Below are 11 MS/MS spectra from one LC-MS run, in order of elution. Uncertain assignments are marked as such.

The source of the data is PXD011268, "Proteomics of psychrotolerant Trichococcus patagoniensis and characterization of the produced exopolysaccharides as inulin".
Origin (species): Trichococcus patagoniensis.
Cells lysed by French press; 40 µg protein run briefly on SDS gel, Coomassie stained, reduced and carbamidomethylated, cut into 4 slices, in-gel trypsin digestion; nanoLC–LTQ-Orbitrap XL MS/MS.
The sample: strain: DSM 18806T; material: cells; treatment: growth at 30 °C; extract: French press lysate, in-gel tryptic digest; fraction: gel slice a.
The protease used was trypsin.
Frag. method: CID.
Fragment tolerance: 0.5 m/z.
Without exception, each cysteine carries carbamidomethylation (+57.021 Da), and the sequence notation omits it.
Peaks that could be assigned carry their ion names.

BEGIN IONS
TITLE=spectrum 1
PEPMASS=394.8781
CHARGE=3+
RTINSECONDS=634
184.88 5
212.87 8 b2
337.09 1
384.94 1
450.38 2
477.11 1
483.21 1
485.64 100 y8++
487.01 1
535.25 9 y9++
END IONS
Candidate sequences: {"LVANKYM[Oxidation]EAK": "fairly confident, 90%"}
Molecular formula: C52H87N13O16S | Measured neutral mass: 1181.612 Da | Order taken from the database: A3-K10

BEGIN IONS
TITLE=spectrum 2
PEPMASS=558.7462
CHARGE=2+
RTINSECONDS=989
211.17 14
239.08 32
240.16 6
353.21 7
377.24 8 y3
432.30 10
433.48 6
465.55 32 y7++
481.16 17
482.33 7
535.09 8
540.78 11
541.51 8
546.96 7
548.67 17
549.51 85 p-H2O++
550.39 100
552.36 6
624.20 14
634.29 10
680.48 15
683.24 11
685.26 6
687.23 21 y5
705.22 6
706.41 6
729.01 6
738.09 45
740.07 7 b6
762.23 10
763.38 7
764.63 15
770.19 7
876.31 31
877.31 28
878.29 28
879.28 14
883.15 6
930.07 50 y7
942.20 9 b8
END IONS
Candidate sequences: {"SVDQYM[Oxidation]MAR": "leaning, 80%", "SVDQYMM[Oxidation]AR": "doubtful, 5%"}
These differ only in where the modification sits.
Measured neutral mass: 1115.478 Da

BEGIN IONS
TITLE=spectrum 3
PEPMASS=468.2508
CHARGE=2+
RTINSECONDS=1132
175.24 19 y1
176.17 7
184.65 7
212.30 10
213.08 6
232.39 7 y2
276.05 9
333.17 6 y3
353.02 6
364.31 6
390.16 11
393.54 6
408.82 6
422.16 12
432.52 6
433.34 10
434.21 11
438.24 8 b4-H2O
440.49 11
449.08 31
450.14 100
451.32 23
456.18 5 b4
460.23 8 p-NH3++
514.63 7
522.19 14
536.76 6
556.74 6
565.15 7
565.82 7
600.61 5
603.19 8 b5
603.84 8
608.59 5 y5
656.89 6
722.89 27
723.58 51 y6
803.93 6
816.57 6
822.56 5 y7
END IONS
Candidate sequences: {"IVDQFTGR": "confident, 99%"}
Molecular formula: C41H66N12O13 | Measured neutral mass: 934.487 Da | Order taken from the database: none

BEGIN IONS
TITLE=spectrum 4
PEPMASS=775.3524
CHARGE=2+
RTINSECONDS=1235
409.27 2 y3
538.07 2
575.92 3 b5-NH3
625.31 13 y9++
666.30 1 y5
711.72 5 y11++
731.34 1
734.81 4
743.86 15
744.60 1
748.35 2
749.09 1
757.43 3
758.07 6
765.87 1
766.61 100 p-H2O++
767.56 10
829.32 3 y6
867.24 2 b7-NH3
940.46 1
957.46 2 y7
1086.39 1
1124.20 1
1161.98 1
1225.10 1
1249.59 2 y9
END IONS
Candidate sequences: {"QGDYEQYKEFSR": "confident, 99%"}
Molecular formula: C68H96N18O24 | Measured neutral mass: 1548.690 Da | Order taken from the database: G2-D3, Y4-E5, K8-E9, F10-R12

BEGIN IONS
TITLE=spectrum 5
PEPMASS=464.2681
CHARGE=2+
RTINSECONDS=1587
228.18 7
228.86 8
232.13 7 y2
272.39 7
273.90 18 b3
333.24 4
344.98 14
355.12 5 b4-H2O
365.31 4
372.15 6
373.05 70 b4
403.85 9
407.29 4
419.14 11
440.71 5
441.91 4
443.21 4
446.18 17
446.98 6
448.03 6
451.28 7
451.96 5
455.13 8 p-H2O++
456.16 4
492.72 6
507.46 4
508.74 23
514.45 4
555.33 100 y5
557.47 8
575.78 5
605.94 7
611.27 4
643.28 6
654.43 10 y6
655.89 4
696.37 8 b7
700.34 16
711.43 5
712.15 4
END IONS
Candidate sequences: {"SGEVPILGR": "confident, 98%"}
Molecular formula: C40H70N12O13 | Measured neutral mass: 926.522 Da | Order taken from the database: S1-E3, P5-L7, G8-R9

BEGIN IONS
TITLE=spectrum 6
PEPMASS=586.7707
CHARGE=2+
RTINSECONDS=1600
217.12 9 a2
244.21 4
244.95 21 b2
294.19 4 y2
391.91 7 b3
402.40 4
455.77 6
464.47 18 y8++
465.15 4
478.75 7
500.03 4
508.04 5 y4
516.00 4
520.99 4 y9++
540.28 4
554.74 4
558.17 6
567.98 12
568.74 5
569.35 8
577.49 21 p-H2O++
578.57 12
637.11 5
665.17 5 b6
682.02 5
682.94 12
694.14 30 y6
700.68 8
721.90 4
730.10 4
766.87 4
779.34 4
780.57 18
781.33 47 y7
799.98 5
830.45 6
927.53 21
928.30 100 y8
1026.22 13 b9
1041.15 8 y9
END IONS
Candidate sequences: {"MLFSGEDVM[Oxidation]K": "confident, 99%"}
Molecular formula: C50H81N11O17S2 | Measured neutral mass: 1171.527 Da | Order taken from the database: G5-E6, D7-V8

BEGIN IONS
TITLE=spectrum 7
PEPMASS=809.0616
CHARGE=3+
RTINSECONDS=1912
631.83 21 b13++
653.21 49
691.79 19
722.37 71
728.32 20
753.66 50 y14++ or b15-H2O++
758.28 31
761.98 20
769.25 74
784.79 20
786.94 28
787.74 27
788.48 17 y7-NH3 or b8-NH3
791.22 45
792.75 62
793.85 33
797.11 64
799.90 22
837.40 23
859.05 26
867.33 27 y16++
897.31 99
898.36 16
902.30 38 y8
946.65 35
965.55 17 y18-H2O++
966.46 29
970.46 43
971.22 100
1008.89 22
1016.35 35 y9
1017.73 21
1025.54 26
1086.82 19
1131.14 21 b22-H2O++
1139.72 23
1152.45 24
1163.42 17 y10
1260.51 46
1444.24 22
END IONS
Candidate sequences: {"SM[Oxidation]GVSTIINGGQTM[Oxidation]NPSTEDILK": "fairly confident, 90%"}
Molecular formula: C99H169N27O39S2 | Measured neutral mass: 2424.163 Da | Order taken from the database: S1-I7, I8-T13, P16-K23

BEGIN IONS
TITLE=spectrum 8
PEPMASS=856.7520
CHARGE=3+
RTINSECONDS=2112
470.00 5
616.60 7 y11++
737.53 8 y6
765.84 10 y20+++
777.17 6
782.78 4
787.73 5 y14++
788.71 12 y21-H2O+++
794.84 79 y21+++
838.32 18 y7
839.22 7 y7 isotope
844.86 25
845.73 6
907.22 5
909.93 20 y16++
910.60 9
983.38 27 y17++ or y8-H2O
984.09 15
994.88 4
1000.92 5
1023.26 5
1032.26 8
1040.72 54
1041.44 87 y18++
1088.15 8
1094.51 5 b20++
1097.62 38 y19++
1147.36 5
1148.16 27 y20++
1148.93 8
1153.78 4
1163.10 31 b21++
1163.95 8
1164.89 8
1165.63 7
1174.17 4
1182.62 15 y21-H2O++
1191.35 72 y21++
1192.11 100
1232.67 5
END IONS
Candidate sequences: {"SVSTIDFEDVKDGSSYTWAVHPK": "confident, 99%"}
Molecular formula: C115H170N28O39 | Measured neutral mass: 2567.234 Da | Order taken from the database: S1-V2, D6-F7, E8-D9, V10-D12, G13-Y16, W18-V20, P22-K23

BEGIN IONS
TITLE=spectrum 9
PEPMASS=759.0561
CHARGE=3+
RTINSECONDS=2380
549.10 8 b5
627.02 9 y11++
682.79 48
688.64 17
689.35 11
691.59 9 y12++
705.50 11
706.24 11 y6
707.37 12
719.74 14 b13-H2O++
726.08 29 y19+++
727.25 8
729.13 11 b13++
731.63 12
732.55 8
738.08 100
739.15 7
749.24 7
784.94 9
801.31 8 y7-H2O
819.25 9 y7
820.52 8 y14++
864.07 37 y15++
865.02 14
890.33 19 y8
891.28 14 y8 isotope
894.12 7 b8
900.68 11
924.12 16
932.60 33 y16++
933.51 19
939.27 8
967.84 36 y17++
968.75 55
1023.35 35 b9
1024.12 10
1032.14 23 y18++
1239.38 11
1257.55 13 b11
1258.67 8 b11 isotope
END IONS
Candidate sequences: {"VLQAHSEEESFKAIM[Oxidation]EALAR": "confident, 99%"}
Molecular formula: C98H159N27O33S | Measured neutral mass: 2274.146 Da | Order taken from the database: S10-F11, M15-R20

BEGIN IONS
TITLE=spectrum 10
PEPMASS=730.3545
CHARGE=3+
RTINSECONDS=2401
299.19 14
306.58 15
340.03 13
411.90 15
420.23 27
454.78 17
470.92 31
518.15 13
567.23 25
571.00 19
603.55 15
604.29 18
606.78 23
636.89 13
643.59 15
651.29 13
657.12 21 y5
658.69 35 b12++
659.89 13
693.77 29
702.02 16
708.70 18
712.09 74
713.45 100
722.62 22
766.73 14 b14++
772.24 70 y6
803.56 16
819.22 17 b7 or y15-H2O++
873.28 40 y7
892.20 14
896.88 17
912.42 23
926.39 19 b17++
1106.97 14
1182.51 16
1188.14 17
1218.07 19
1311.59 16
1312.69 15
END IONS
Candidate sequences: {"KYELDAVVIGEVTDDGM[Oxidation]YR": "fairly confident, 90%"}
Molecular formula: C95H149N23O34S | Measured neutral mass: 2188.042 Da | Order taken from the database: K1-V12, D15-M17, Y18-R19

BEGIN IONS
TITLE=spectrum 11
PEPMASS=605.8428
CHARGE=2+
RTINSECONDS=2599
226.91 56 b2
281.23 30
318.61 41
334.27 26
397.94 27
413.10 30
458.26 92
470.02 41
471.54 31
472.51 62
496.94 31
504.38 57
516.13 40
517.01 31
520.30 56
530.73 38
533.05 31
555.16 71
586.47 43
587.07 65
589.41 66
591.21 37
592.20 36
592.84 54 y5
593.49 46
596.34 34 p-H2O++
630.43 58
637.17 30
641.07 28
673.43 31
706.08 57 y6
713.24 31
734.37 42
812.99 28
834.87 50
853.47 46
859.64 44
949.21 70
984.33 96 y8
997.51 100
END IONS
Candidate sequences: {"IIDYLVAEFK": "fairly confident, 90%"}
Molecular formula: C59H91N11O16 | Measured neutral mass: 1209.671 Da | Order taken from the database: D3-Y4, V6-K10